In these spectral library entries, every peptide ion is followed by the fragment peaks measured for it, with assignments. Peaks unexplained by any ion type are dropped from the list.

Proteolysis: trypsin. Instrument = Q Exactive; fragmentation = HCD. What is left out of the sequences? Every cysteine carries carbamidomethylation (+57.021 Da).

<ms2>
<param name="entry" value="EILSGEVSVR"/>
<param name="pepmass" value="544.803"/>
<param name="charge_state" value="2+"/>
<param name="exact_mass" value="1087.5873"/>
<mz>84.045 86.097 102.055 127.050 145.061 158.092 159.076 173.128 175.119 183.112 187.071 187.107 201.123 215.139 225.123 240.134 243.133 257.161 258.144 274.103 274.187 338.207 344.192 361.218 373.171 425.239 460.287 589.330 646.351 715.371 733.382 846.467</mz>
<abundance>62 999 90 23 20 23 25 69 139 30 19 24 85 808 74 17 236 18 24 52 28 49 25 81 22 22 126 57 289 35 531 373</abundance>
<ion>"E-H2O immonium" "L/I immonium" "a1" "int. SG-H2O" "int. SG" "y1-NH3" "int. GE-CO" "int. LS-CO" "y1" "int. LS-H2O" "int. GE" "int. VS" "int. LS" "a2" "b2-H2O" "int. LSG-H2O" "b2" "y2-NH3" "int. LSG" "int. SGE" "y2" "b3-H2O" "y3-NH3" "y3" "int. SGEV" "b4-H2O" "y4" "y5" "y6" "y7-H2O" "y7" "y8"</ion>
</ms2>
Confidence: 99%

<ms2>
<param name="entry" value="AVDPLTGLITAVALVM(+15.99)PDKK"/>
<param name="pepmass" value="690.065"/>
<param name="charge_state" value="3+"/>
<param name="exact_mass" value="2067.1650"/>
<mz>143.118 147.113 171.113 272.160 275.208 286.140 312.192 341.182 385.245 482.298 487.287 569.330 570.326 595.383 597.326 634.324 669.391 733.391 782.479 786.954 787.455 846.476 853.515 917.511 1016.582 1023.622 1087.621 1124.669 1125.666 1188.668 1301.749</mz>
<abundance>999 115 500 244 269 276 105 143 123 205 401 57 133 133 148 202 97 164 56 114 168 214 150 375 244 130 200 186 202 355 118</abundance>
<ion>"a2" "y1" "b2" "int. LTG" "y2" "b3" "int. PLT" "int. PDK" "int. LTGL" "int. PLTGL" "y4" "a6" "y5-CH4SO" "int. PLTGLI" "b6" "y5" "y6-CH4SO" "y6" "y7-CH4SO" "y15 2+" "y15 2+ isotope" "y7" "y8-CH4SO" "y8" "y9" "y10-CH4SO" "y10" "y11-CH4SO" "y11-CH4SO isotope" "y11" "y12"</ion>
</ms2>
Confidence: 99%